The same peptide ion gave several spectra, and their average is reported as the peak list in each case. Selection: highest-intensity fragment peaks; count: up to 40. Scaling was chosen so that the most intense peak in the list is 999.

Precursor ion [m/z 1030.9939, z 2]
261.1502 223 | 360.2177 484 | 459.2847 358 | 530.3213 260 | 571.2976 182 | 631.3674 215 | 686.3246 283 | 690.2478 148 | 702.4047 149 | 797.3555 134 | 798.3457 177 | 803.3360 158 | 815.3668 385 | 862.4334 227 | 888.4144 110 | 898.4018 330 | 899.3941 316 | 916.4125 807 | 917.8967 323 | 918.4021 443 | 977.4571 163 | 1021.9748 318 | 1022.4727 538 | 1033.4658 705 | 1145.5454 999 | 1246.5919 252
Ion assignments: 261.15 is y2, 360.22 is y3, 459.28 is y4, 530.32 is y5, 631.37 is y6, 702.40 is y7, 862.43 is y8, 977.46 is y9, 1145.55 is y11, 1246.59 is y12, 917.90 is y17++, 571.30 is b5, 686.32 is b6, 815.37 is b7, 916.41 is b8, 797.36 is b7-H2O, 798.35 is b7-NH3, 898.40 is b8-H2O, 899.39 is b8-NH3, 888.41 is a8, 1021.97 is prec-H2O++, 1022.47 is prec-NH3++, 918.40 is y17++ M+1
Sequences that fit:
1) ILTENDETPADC[+57.0215]ATAVVNK, 0.99
PTMs: carbamidomethylation on C12
Monoisotopic mass: 2059.9732 Da

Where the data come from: This sample is of Zea mays origin. Fragment ions were generated by CID.